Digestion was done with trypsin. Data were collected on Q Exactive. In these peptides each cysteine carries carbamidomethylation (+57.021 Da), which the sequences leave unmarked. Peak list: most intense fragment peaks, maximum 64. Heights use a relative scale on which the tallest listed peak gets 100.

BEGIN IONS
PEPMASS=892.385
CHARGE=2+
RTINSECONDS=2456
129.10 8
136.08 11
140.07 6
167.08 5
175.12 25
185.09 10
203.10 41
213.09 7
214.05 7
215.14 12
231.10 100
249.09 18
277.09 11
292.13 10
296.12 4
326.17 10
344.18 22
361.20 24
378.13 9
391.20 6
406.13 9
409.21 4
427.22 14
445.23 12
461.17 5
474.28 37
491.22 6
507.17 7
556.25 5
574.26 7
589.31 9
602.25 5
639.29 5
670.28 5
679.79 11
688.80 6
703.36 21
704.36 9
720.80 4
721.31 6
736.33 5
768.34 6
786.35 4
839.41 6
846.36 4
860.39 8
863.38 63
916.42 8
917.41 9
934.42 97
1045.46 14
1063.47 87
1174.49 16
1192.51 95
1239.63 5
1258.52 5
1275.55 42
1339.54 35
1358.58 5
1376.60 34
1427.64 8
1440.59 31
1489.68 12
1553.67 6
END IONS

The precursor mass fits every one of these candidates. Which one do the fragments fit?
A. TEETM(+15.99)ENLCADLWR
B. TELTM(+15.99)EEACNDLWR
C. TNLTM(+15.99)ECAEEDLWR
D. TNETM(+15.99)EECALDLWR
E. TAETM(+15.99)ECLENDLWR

Answer: B
Matched b and y ions by option: 6 for A, 18 for B, 4 for C, 4 for D and 5 for E.

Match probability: 0.99
Matched peaks: 231.10 (b2) | 934.42 (y7) | 1192.51 (y9) | 1063.47 (y8) | 863.38 (y6) | 1275.55 (y10-CH4SO) | 203.10 (a2) | 474.28 (y3) | 1339.54 (y10) | 1376.60 (y11-CH4SO) | 1440.59 (y11) | 175.12 (y1) | 361.20 (y2) | 344.18 (b3) | 703.36 (y5) | 249.09 (internal TM(+15.99)) | 1174.49 (y9-H2O) | 1045.46 (y8-H2O) | 427.22 (b4-H2O) | 445.23 (b4) | 215.14 (internal LT) | 1489.68 (y12-CH4SO) | 277.09 (internal M(+15.99)E) | 326.17 (b3-H2O) | 378.13 (internal TM(+15.99)E) | 589.31 (y4) | 406.13 (internal M(+15.99)EE) | 917.41 (y7-NH3) | 916.42 (y7-H2O) | 860.39 (parent-CH4SO^2) | 507.17 (internal TM(+15.99)EE) | 574.26 (b5-H2O) | 213.09 (b2-H2O) | 768.34 (y12-H2O^2) | 491.22 (internal ELTM(+15.99)) | 721.31 (b6) | 1553.67 (y12) | 688.80 (y11-CH4SO^2) | 670.28 (y10^2) | 846.36 (y6-NH3) | 720.80 (y11^2)